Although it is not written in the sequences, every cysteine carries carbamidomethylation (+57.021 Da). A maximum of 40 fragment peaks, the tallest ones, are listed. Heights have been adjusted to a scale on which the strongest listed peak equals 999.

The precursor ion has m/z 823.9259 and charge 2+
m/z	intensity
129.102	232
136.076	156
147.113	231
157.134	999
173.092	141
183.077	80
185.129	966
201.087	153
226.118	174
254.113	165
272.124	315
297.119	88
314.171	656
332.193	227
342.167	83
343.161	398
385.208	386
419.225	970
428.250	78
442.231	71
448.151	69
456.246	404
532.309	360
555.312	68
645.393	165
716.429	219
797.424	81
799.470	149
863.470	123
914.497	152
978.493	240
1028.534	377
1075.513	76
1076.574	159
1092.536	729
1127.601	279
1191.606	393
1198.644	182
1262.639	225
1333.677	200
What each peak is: y1 +K 147.113, y3 +GQ 332.193, y4 +S 419.225, y5 +I 532.309, y6 +L 645.393, y7 +A 716.429, y8 +M[Oxidation] 863.470, y9 +D 978.493, y10 +N 1092.536, y11 +V 1191.606, y12 +A 1262.639, y13 +A 1333.677, b2 +AI 185.129, b3 +E 314.171, b4 +A 385.208, b5 +A 456.246, b6 +V 555.312, y1-H2O 129.102, y8-CH4SO 799.470, y9-CH4SO 914.497, y10-CH4SO 1028.534, y10-NH3 1075.513, y11-CH4SO 1127.601, y12-CH4SO 1198.644, a2 157.134, a5 428.250, internal EA-CO 173.092, internal EA-H2O 183.077, internal EA 201.087, internal EAA-H2O 254.113, internal EAA 272.124, internal NDM[Oxidation]A 448.151
Putative peptide: AIEAAVNDM[Oxidation]ALISGQK (confident, 99%)
Monoisotopic mass: 1645.8345 Da
Intensity explained: 89%
Backbone bonds with an ion: 13 of 15
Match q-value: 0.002
Source protein: Large ribosomal subunit protein uL5 (rplE, A3DJI4)
Precursor neutral mass: 1645.837 Da

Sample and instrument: Sample conditions: organism: SEM1b microbial consortium (Ruminiclostridium thermocellum, Coprothermobacter proteolyticus, Methanothermobacter thermautotrophicus and others); material: cells from culture; medium: spruce cellulose medium; time: 13 h. For digestion, trypsin was used. Instrument: Q Exactive (fragmentation by HCD).